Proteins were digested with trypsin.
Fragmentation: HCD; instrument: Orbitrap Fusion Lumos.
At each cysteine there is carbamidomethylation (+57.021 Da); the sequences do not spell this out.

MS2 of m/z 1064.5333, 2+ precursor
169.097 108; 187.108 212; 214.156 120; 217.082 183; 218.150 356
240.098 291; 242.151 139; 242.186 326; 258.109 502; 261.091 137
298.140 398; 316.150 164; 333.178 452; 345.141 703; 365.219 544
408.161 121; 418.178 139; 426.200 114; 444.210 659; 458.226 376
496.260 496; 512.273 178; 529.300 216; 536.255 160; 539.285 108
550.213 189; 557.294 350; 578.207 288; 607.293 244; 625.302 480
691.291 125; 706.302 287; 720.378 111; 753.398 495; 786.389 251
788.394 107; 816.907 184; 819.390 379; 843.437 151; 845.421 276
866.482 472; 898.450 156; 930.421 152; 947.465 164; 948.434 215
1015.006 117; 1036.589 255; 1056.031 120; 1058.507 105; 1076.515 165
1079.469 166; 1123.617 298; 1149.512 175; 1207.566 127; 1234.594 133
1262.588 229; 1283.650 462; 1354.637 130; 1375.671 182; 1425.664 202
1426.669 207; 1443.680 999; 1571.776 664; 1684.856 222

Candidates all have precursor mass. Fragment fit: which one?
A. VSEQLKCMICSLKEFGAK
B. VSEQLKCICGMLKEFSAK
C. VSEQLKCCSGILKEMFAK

Answer: C
Number of matched b and y ions: 13 for A, 12 for B and 23 for C.

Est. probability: 0.99
Labelled peaks: 169.097 (b2-H2O); 187.108 (b2); 214.156 (QL-CO internal); 217.082 (SE internal); 218.150 (y2); 240.098 (EQ-H2O internal); 242.151 (QL internal); 242.186 (LK internal); 258.109 (EQ internal); 261.091 (EM internal); 298.140 (b3-H2O); 316.150 (b3); 345.141 (SEQ internal); 365.219 (y3); 408.161 (EMF internal); 418.178 (CSGI internal); 426.200 (b4-H2O); 444.210 (b4); 458.226 (SEQL internal); 496.260 (y4); 529.300 (a5); 536.255 (KEMF internal); 539.285 (b5-H2O); 557.294 (b5); 607.293 (y5-H2O); 625.302 (y5); 753.398 (y6); 786.389 (y13^2+); 816.907 (b14^2+); 845.421 (b7); 866.482 (y7); 898.450 (y15-NH3^2+); 1015.006 (y17^2+); 1036.589 (y9); 1056.031 (parent-NH3^2+); 1123.617 (y10); 1149.512 (b10); 1234.594 (a11); 1262.588 (b11); 1283.650 (y11); 1375.671 (b12); 1425.664 (y12-H2O); 1426.669 (y12-H2O isotope); 1443.680 (y12); 1571.776 (y13); 1684.856 (y14)